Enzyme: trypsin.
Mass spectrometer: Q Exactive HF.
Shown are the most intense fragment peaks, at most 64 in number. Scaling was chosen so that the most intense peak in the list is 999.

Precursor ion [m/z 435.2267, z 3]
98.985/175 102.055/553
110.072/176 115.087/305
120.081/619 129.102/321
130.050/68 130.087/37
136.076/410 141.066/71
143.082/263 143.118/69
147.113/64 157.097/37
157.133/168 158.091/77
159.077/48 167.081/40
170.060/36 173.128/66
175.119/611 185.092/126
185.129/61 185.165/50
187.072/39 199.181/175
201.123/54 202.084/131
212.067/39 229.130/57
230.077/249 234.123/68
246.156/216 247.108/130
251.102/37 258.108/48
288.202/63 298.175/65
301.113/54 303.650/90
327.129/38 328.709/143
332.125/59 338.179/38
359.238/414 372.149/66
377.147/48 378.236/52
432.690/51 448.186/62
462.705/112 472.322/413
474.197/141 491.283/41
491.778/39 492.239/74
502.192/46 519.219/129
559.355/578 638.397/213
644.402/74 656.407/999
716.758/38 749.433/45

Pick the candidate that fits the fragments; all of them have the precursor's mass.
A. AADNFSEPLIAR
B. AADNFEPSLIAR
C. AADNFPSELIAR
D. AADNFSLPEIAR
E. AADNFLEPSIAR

Which one? B, AADNFEPSLIAR.

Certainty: 99%
Ion assignments: y6 at 656.41, immonium F at 120.08, y1 at 175.12, y5 at 559.36, immonium E at 102.06, y3 at 359.24, y4 at 472.32, a2 at 115.09, b2 at 143.08, DN internal at 230.08, y2 at 246.16, y6-H2O at 638.40, IA-CO internal at 157.13, y6^2 at 328.71, b5 at 519.22, PS internal at 185.09, y1-NH3 at 158.09, b4 at 372.15, SL-CO internal at 173.13, PSL internal at 298.18, IA internal at 185.13, y2-NH3 at 229.13, SL internal at 201.12, ADN internal at 301.11, b3 at 258.11, DNF internal at 377.15, AD-CO internal at 159.08, b5-NH3 at 502.19, PS-H2O internal at 167.08, AD internal at 187.07, PS-CO internal at 157.10